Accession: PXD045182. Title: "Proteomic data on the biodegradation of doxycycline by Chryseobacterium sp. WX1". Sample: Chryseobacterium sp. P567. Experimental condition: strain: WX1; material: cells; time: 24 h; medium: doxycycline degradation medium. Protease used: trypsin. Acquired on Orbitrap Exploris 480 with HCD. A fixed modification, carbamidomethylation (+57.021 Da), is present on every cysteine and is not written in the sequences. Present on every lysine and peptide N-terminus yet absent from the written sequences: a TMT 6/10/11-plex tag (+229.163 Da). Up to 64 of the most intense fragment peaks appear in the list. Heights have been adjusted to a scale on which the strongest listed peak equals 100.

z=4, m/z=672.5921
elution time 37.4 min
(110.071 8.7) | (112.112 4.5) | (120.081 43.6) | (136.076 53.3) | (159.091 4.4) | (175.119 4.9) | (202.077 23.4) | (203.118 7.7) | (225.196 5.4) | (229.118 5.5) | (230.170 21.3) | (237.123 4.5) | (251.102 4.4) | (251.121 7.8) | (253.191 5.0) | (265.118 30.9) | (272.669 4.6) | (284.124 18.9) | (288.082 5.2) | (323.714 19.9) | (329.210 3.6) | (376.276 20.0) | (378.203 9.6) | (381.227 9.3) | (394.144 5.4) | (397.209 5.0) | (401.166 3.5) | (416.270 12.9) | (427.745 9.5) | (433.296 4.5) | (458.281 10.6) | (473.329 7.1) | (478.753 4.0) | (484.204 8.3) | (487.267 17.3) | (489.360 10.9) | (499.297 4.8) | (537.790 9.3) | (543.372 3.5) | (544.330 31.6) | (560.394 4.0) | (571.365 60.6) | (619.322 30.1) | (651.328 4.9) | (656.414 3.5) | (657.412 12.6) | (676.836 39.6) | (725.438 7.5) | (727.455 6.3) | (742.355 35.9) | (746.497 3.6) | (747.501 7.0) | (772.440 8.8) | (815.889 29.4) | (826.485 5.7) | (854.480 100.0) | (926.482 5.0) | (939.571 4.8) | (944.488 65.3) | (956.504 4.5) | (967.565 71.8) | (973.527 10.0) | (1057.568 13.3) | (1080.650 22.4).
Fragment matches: 120.081 = immonium F; 136.076 = immonium Y; 229.118 = internal LD; 230.170 = whole tag; 237.123 = internal YT-CO; 265.118 = internal YT; 288.082 = internal DGD; 323.714 = y3(2+); 376.276 = y1; 381.227 = y4(2+); 394.144 = internal FMD; 401.166 = internal LDGD; 416.270 = b2; 478.753 = y6-NH3(2+); 487.267 = y6(2+); 537.790 = y7(2+); 544.330 = b3; 619.322 = y8(2+); 657.412 = b4; 676.836 = y9(2+); 742.355 = y10(2+); 772.440 = b5; 815.889 = y11(2+); 926.482 = b7-H2O; 944.488 = b7; 956.504 = y6-NH3; 973.527 = y6; 1057.568 = b8
Peptide candidates:
* SVQLDGDIFMDYTPDDNRK	firm, 99%
Modifications: only the fixed ones
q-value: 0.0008
Observed mass: 2686.339 Da
Residues whose order the peaks leave open: S1-V2, G6-D7, P14-D15, N17-R18